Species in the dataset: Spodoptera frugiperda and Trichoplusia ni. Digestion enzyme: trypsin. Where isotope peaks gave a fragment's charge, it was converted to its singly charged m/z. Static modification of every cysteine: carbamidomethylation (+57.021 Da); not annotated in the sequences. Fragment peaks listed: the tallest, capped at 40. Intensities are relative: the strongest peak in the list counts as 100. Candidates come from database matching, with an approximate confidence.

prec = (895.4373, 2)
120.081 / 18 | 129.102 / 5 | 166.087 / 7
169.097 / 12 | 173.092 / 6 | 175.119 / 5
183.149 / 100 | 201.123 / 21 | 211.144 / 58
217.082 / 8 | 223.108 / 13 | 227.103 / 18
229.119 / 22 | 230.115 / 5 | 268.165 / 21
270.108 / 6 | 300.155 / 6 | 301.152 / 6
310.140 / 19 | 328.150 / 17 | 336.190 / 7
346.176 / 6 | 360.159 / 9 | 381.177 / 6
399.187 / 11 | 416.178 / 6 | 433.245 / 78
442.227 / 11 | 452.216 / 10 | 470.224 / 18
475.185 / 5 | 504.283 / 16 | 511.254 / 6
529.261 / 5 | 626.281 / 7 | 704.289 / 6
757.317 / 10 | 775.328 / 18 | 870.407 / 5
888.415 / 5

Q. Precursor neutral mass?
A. The value is 1788.860 Da, the product of (m/z − 1.00728) and 2.

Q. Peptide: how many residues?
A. 18 residues in total.

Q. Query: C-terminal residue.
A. Phenylalanine, F.

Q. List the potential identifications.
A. DLMDTAGALPETAAPIGF
Confidence: almost certain, 99%

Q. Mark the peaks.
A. 433.25 y4; 229.12 b2; 268.17 int. PIG; 201.12 a2; 310.14 int. PET-H2O; 120.08 immonium F; 470.22 int. PETAA; 775.33 b8; 328.15 int. PET; 504.28 y5; 223.11 y2; 399.19 int. PETA; 757.32 b8-H2O; 360.16 b3; 166.09 y1; 336.19 y3; 301.15 int. TAGA; 704.29 b7; 230.12 int. TAG; 475.19 b4; 888.42 b9; 870.41 b9-H2O

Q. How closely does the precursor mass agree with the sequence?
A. The calculated value is m/z 895.4375, and the resulting error is -0.2 ppm.

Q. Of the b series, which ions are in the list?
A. b2, b3, b4, b7, b8 and b9.

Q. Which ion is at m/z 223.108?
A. That's y2 at m/z 223.108, in other words the last 2 residues (GF), charge 1+.

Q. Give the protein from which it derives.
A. SFRICE_014253 (SFRICE_014253, A0A2H1WBP4, Spodoptera frugiperda), residues 442 to 459; number of other genes with the same peptide: 1.